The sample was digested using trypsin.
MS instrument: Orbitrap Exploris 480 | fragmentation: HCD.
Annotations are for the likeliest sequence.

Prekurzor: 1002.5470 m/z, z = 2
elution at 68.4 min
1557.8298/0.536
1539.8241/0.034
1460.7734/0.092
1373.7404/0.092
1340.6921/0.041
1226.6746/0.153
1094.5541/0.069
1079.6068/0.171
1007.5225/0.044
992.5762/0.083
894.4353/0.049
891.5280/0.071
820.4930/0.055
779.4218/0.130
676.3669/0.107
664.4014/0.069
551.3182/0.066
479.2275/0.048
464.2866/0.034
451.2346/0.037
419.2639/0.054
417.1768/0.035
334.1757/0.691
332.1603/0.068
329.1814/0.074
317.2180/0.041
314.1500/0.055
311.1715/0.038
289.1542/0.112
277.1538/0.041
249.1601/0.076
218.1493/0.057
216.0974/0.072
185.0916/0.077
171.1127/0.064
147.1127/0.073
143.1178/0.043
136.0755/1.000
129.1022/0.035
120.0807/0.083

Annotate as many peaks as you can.
120.08: immonium F
129.10: y(1)-H2O
136.08: immonium Y
143.12: a(2)
147.11: y(1)
171.11: b(2)
185.09: internal PS
218.15: y(2)
249.16: internal LY-CO
277.15: internal LY
314.15: internal PSF-H2O
317.22: y(3)
332.16: internal PSF
334.18: b(3)
464.29: y(4)
479.23: internal PSFF
551.32: y(5)
664.40: y(6)
779.42: y(14)++
820.49: y(7)
891.53: y(8)
992.58: y(9)
1079.61: y(10)
1226.67: y(11)
1340.69: b(12)
1373.74: y(12)
1460.77: y(13)
1539.82: y(14)-H2O
1557.83: y(14)

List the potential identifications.
GLYLPSFFSTARLSFVAK, 99%

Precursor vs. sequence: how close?
That is an error of -4.3 ppm, since the calculated m/z is 1002.5513.

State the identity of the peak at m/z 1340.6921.
m/z 1340.6921: b(12), the first 12 residues (GLYLPSFFSTAR), charge 1+.

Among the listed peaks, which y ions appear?
y1, y2, y3, y4, y5, y6, y7, y8, y9, y10, y11, y12, y13 and y14.

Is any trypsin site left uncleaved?
The chain stayed uncut after R12, which makes 1.